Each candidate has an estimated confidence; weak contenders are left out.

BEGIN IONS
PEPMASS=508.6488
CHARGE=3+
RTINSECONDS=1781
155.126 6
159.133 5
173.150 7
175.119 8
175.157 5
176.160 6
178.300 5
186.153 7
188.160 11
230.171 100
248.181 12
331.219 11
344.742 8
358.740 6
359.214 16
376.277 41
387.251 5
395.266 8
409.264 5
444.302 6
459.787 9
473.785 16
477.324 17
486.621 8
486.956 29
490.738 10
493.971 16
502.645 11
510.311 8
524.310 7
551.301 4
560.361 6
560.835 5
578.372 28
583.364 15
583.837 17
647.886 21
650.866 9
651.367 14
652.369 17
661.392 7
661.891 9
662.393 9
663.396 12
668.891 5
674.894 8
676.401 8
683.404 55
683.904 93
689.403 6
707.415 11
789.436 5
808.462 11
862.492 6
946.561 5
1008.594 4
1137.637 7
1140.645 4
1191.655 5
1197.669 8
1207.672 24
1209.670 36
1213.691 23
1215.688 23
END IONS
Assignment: (+229.16)-EK(+229.16)TETTK(+229.16)
Estimated confidence: firm, 99%
Mass error: +4.6 ppm
Share of listed intensity explained: 34%
Cleavages seen: 6 of 6
From protein: Neurofilament heavy polypeptide (Nefh, P19246)
Location: 983-989
Taxon: Mus musculus
Order taken from the database: none
Fragment ions:
ion	m/z
cleaved tag	230.171
y1+	376.277
y3+	578.372
y2+	477.324
b1+	359.214
b4++	473.785
y6++	583.364
parent-H2O+++	502.645
y4+	707.415
y5+	808.462
a1+	331.219
b5++	524.310
b2++	358.740
y4-H2O+	689.403
y3-H2O+	560.361
b4+	946.561
b3++	409.264

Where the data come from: The sample was prepared from Mus musculus. The sample: material: spinal cord, Triton X-100 insoluble fraction; extract: 0.5% Triton X-100 insoluble fraction. Cleavage enzyme: trypsin. The instrument used was Orbitrap Fusion Lumos.